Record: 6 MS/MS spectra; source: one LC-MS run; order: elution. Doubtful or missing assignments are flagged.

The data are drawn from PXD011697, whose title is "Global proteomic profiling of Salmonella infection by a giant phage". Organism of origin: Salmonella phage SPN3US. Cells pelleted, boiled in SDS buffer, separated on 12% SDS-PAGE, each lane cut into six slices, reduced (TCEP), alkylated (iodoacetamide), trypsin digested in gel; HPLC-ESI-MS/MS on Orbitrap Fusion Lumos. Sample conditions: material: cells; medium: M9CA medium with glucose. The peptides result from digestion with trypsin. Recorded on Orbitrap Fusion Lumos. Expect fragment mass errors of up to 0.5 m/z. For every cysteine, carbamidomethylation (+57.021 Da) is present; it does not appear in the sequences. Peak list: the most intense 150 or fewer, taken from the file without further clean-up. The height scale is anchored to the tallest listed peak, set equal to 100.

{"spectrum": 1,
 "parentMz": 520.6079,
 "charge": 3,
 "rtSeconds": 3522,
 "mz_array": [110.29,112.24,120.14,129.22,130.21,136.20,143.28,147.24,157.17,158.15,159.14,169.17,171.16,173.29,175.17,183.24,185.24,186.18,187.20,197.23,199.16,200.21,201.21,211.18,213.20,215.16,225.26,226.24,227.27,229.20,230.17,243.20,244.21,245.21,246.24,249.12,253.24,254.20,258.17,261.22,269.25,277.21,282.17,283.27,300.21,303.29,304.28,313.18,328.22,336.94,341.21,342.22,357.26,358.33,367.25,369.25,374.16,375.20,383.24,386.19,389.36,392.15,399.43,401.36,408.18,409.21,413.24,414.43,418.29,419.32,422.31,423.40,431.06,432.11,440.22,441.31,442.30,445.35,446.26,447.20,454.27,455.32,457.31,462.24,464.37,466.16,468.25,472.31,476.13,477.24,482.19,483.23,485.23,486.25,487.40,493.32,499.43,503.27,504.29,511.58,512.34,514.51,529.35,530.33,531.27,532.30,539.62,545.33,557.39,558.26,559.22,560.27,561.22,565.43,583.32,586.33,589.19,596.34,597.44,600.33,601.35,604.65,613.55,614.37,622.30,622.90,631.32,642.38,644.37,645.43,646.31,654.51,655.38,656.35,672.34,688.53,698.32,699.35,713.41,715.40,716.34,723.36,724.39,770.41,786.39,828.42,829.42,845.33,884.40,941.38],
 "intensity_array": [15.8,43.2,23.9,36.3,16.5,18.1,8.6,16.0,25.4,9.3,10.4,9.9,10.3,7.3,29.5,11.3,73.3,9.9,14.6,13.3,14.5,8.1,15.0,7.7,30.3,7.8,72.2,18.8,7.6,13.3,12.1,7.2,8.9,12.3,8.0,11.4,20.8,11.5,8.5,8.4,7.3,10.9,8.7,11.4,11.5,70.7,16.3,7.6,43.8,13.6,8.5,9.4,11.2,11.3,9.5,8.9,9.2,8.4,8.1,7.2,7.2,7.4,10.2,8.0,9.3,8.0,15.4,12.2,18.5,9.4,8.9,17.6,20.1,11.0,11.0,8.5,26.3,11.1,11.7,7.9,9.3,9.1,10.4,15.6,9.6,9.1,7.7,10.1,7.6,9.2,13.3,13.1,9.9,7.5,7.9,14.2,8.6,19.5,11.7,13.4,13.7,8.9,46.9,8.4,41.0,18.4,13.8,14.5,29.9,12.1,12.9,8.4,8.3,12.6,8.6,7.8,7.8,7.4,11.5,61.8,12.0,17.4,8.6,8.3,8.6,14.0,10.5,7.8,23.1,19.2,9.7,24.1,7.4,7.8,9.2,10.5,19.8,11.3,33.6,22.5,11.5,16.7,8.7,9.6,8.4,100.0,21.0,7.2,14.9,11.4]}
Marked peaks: 175.17 y1 +R | 303.29 y2 +K | 418.29 y3 +D | 531.27 y4 +I | 644.37 y5 +I | 715.40 y6 +A | 358.33 y6++ | 597.44 y10++ | 654.51 y11++ +N | 253.24 b2 +(+26)-LL | 367.25 b3 +N | 482.19 b4 +D | 583.32 b5 +T | 698.32 b6 +D | 845.33 b7 +M(ox) | 112.24 a1 | 225.26 a2 | 532.30 y4 M+1 | 699.35 b6 M+1 | 716.34 y6 M+1
Putative peptide: (+26)-LLNDTDM(ox)AIIDKR - probable

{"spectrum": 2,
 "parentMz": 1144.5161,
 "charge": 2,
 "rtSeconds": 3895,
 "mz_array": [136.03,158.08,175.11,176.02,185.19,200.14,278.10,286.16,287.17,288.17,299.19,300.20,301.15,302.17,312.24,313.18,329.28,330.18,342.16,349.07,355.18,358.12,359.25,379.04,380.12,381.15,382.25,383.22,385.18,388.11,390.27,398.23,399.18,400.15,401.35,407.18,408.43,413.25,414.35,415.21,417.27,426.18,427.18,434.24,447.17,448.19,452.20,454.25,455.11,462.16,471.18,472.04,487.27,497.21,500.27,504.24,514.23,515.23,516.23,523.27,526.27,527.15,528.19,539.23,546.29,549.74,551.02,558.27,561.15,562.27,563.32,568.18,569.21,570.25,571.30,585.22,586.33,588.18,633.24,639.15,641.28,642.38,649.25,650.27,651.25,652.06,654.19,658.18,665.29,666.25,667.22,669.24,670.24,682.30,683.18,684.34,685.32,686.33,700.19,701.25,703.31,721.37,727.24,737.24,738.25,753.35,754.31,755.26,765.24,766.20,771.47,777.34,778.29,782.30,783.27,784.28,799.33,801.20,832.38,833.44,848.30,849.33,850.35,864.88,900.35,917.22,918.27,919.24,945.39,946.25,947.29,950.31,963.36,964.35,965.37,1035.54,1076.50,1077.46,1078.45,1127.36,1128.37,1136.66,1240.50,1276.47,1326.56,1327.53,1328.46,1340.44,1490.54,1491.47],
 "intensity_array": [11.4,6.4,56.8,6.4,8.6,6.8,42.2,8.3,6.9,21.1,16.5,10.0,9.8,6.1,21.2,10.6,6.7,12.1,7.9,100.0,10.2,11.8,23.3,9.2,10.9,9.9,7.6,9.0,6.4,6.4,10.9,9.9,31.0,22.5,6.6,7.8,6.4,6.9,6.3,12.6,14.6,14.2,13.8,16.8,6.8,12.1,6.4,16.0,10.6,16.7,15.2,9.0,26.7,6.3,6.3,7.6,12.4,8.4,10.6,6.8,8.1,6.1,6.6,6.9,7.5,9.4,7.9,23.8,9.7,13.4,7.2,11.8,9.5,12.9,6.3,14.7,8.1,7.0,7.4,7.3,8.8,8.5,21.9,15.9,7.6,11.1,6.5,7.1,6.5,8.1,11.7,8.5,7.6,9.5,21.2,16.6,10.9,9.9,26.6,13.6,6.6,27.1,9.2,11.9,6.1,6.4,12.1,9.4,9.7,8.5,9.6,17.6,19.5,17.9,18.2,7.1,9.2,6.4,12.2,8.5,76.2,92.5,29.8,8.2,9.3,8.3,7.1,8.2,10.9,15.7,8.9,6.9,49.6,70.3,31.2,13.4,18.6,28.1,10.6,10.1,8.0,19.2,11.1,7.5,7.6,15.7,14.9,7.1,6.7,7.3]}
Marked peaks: 175.11 y1 +R | 312.24 y2 +H | 399.18 y3 +S | 562.27 y4 +Y | 649.25 y5 +S | 778.29 y6 +Q(deam) | 849.33 y7 +A | 963.36 y8 +N | 1076.50 y9 +L | 1326.56 y11 +SY | 286.16 b3 +LGD | 400.15 b4 +N | 471.18 b5 +A | 585.22 b6 +N | 700.19 b7 +D | 799.33 b8 +V | 158.08 y1-NH3 | 454.25 b5-NH3 | 568.18 b6-NH3 | 682.30 b7-H2O | 683.18 b7-NH3 | 782.30 b8-NH3 | 945.39 b9-NH3 or y8-H2O | 136.03 immonium Y | 701.25 b7 M+1 | 850.35 y7 M+1
Putative peptide: LGDNANDVYSYLNAQ(deam)SYSHR - possible; else LGDNANDVYSYLN(deam)AQSYSHR - possible

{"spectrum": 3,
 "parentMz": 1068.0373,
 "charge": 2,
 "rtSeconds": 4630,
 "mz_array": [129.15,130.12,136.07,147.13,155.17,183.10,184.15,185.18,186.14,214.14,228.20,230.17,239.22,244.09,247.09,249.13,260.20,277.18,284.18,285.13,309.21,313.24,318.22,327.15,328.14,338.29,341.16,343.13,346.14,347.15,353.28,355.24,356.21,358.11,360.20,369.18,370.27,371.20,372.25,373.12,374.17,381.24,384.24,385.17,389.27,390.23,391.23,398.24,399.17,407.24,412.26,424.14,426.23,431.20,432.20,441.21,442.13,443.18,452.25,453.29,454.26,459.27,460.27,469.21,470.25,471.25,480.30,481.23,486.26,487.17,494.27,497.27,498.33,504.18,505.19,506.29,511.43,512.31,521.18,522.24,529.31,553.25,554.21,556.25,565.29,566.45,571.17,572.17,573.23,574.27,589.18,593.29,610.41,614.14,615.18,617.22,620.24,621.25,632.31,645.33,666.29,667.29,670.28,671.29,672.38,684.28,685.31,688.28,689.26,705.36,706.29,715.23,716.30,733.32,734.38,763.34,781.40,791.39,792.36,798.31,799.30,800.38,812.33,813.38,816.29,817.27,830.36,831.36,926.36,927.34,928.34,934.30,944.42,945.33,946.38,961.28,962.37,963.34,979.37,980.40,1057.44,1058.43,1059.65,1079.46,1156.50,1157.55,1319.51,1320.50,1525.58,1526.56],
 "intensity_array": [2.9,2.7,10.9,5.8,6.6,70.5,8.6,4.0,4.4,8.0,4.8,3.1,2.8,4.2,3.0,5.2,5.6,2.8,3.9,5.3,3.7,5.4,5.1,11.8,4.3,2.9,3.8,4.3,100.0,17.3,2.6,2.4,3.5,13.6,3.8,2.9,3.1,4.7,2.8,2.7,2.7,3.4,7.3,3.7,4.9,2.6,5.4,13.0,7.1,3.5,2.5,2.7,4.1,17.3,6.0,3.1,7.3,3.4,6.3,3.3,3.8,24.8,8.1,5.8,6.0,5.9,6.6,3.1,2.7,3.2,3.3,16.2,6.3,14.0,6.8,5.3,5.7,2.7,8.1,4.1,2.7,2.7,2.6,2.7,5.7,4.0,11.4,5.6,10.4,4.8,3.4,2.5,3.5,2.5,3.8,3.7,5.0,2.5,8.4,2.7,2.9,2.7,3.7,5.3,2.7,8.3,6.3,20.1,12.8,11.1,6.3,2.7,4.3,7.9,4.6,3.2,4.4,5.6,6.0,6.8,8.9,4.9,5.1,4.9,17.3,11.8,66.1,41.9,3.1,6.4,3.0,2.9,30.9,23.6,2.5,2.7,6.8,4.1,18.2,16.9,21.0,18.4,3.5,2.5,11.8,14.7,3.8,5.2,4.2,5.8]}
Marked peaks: 147.13 y1 +K | 260.20 y2 +L | 389.27 y3 +E | 504.18 y4 +D | 632.31 y5 +Q | 733.32 y6 +T | 830.36 y7 +P | 944.42 y8 +N | 1057.44 y9 +L | 1156.50 y10 +V | 183.10 b2 +(+26)-VG | 346.14 b3 +Y | 459.27 b4 +I | 573.23 b5 +N | 688.28 b6 +D | 816.29 b7 +Q | 979.37 b8 +Y | 371.20 y3-H2O | 487.17 y4-NH3 | 716.30 y6-NH3 | 812.33 y7-H2O | 926.36 y8-H2O | 927.34 y8-NH3 | 441.21 b4-H2O | 556.25 b5-NH3 | 670.28 b6-H2O | 671.29 b6-NH3 | 798.31 b7-H2O | 799.30 b7-NH3 | 962.37 b8-NH3 | 318.22 a3 | 431.20 a4 | 136.07 immonium Y | 460.27 b4 M+1 | 574.27 b5 M+1 | 672.38 b6-NH3 M+1 | 734.38 y6 M+1 | 800.38 b7-NH3 M+1 | 817.27 b7 M+1 | 831.36 y7 M+1 | 928.34 y8-NH3 M+1 | 945.33 y8 M+1 | 963.34 b8-NH3 M+1
Putative peptide: (+26)-VGYINDQYVLNPTQDELK - probable

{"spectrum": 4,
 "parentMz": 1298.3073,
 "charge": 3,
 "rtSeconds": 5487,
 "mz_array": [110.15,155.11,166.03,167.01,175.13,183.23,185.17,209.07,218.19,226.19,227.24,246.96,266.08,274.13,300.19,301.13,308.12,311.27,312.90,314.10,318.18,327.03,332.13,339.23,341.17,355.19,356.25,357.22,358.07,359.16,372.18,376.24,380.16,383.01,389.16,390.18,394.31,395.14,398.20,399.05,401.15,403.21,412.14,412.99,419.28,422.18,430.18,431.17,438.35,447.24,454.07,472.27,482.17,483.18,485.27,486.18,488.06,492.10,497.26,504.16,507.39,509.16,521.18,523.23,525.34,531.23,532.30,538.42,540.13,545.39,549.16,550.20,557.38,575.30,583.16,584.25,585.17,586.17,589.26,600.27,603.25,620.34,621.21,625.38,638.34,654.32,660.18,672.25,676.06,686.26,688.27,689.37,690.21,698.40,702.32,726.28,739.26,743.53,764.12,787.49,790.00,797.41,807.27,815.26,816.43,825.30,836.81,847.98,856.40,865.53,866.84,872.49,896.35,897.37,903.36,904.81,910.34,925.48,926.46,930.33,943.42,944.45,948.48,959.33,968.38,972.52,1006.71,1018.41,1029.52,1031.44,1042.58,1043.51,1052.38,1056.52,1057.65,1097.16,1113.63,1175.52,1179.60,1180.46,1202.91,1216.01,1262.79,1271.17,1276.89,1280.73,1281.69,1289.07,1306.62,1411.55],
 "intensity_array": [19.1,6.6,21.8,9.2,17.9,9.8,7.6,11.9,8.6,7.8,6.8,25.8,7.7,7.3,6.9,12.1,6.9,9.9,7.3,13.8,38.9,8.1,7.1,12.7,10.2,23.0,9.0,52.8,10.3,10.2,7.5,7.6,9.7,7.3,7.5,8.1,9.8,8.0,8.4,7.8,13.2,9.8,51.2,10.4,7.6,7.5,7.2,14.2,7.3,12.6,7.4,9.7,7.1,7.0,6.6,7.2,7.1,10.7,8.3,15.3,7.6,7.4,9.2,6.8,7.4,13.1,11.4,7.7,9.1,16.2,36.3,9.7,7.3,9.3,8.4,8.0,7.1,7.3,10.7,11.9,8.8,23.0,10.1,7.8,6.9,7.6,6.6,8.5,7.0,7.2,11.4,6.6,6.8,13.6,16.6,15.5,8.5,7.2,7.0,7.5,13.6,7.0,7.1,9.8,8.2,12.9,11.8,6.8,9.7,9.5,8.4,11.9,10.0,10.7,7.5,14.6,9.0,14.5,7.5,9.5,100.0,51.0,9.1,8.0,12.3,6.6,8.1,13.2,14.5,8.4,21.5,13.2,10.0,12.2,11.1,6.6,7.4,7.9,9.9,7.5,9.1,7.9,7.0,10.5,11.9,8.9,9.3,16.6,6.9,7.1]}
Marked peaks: 218.19 y2 +AK | 355.19 y3 +H | 412.14 y4 +G | 549.16 y5 +H | 620.34 y6 +A | 943.42 y9 +PLL | 1179.60 y11 +HV | 1280.73 y12 +T | 246.96 b2 +VM(ox) | 318.18 b3 +A | 431.17 b4 +L | 603.25 b6 +DG | 702.32 b7 +V | 1175.52 b20++ | 1306.62 b22++ +MM | 531.23 y5-H2O | 925.48 y9-H2O | 300.19 b3-H2O | 1042.58 y10 or b18++ | 110.15 immonium H | 412.99 y4 M+1 | 550.20 y5 M+1 | 621.21 y6 M+1 | 944.45 y9 M+1 | 1180.46 y11 M+1
Putative peptide: VM(ox)ALDGVVQTTERDEFIYHEMMTHVPLLAHGHAK isolated at M+1 - confident

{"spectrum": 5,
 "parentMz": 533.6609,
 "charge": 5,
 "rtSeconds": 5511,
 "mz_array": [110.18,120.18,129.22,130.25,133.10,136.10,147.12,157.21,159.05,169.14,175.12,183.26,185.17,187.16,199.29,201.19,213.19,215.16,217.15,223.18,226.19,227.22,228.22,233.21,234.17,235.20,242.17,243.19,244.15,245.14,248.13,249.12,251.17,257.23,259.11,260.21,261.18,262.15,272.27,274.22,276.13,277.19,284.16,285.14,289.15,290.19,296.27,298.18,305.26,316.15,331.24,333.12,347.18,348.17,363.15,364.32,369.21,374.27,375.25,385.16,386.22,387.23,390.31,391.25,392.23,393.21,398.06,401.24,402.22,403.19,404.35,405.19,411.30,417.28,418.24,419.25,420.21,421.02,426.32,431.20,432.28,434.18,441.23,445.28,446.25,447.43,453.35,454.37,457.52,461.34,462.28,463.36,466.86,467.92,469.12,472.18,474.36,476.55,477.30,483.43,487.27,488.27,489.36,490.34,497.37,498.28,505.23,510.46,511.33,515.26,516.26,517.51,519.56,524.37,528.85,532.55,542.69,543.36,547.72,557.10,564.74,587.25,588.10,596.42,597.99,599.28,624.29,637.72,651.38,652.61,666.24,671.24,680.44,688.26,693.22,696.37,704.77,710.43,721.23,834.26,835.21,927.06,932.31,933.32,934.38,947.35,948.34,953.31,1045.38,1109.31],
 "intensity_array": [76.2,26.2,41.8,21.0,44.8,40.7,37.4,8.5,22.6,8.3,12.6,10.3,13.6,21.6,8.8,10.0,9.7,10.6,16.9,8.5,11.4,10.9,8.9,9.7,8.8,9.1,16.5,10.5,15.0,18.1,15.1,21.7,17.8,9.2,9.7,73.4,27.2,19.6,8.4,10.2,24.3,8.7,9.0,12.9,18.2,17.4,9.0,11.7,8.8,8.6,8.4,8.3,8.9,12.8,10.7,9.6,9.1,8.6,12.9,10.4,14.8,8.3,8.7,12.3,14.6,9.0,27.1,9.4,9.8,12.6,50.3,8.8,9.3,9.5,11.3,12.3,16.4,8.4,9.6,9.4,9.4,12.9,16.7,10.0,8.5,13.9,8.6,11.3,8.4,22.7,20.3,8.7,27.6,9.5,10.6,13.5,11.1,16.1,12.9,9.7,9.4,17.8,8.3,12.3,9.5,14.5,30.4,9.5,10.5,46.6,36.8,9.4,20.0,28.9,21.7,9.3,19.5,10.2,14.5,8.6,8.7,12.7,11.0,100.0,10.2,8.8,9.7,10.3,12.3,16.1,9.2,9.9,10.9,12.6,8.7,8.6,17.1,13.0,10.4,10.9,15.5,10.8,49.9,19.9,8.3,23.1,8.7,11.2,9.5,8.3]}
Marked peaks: 147.12 y1 +K | 260.21 y2 +L | 375.25 y3 +D | 947.35 y8 | 596.42 y10++ +PF | 276.13 b2 +DC | 680.44 b10++ | 129.22 y1-H2O | 248.13 a2 | 110.18 immonium H | 120.18 immonium F | 136.10 immonium Y | 948.34 y8 M+1
Putative peptide: DCYICHFLLHLPFTGREEDLK isolated at M+1 - confident

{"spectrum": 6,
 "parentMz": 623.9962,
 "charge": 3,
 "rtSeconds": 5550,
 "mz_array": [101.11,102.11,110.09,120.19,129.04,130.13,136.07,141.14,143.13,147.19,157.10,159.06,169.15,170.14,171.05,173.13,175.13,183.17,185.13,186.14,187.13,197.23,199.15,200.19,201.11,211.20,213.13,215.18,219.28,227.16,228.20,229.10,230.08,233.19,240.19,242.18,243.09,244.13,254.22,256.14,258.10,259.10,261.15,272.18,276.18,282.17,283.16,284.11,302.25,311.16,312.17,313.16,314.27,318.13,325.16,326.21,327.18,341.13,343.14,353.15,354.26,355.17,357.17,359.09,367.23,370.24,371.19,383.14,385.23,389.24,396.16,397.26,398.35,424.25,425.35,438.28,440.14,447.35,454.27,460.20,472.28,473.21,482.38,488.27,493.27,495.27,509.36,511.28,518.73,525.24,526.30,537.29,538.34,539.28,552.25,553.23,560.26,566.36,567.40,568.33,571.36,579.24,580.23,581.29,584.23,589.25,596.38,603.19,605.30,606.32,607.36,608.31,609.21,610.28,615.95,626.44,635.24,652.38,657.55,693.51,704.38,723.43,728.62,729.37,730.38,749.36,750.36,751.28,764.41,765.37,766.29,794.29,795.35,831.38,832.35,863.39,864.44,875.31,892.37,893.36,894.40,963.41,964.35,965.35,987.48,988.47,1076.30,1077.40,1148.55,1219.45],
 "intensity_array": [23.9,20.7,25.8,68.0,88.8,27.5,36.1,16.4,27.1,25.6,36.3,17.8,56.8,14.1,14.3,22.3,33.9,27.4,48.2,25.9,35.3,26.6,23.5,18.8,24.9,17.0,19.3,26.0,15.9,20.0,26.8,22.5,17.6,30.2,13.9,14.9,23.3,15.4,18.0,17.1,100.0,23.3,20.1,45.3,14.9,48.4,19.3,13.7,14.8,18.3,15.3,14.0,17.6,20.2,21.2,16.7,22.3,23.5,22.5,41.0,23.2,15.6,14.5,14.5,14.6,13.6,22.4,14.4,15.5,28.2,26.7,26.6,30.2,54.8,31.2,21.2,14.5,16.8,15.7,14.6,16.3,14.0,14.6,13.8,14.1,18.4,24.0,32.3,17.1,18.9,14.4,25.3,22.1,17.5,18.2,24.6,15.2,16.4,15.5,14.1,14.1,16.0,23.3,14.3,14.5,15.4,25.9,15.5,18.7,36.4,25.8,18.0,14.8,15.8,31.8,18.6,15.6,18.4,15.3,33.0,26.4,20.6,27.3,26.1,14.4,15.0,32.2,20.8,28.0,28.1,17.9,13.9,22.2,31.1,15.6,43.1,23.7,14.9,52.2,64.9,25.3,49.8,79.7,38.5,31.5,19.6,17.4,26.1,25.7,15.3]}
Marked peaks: 175.13 y1 +R | 389.24 y3 +TI | 552.25 y4 +Y | 764.41 y6 +N(-nh3)D | 892.37 y7 +Q | 963.41 y8 +A | 750.36 y14++ | 129.04 b2 +GA | 258.10 b3 +E | 371.19 b4 +I | 652.38 b7 +PAL | 723.43 b8 +A | 454.27 b10++ +AL | 157.10 y1-H2O | 353.15 b4-H2O | 136.07 immonium Y
Putative peptide: GAEIPALAALAQN(-nh3)DYTIR - possible; else GAEIPALAALAQ(-nh3)NDYTIR - unlikely